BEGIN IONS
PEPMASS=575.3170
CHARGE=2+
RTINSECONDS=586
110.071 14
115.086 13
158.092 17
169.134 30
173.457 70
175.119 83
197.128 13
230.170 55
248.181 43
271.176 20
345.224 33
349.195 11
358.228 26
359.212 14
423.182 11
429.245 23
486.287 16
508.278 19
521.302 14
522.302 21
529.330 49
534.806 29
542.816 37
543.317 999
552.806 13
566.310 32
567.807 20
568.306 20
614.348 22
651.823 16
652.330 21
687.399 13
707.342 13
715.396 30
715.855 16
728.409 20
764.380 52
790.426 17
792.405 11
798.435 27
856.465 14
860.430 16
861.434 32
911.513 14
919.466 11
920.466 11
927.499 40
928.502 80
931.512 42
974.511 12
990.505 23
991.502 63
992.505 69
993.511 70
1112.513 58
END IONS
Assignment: [TMT6plex]-QQQTM[Oxidation]LR [probable]
Modified residues: a TMT 6/10/11-plex tag on the N-terminus and oxidation on M5 | Precursor mass error: +1.7 ppm | Bond coverage: 5 of 6 | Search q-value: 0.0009 | Protein: Phosphofurin acidic cluster sorting protein 1 (PACS1, Q6VY07) | Location: 919-925 | Organism: Homo sapiens | Neutral mass: 1148.619 Da
Peak annotations: 158.092 y1-NH3, 175.119 y1, 230.170 intact tag, 271.176 y2-NH3, 358.228 b1, 486.287 b2, 543.317 precursor-CH4SO²⁺, 566.310 precursor-H2O²⁺, 614.348 b3, 687.399 a4, 715.396 b4, 728.409 y6-CH4SO, 792.405 y6, 798.435 b5-CH4SO, 911.513 b6-CH4SO

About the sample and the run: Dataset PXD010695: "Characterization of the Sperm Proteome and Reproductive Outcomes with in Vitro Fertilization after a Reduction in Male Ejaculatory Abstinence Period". The sample originates from Homo sapiens. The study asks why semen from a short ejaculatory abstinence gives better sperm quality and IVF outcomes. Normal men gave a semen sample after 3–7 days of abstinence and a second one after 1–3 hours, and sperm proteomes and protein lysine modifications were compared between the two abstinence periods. Experimental condition: material: sperm from semen; clinical group: normal. The protein sample was treated with trypsin for digestion. Acquired on Orbitrap Fusion with HCD.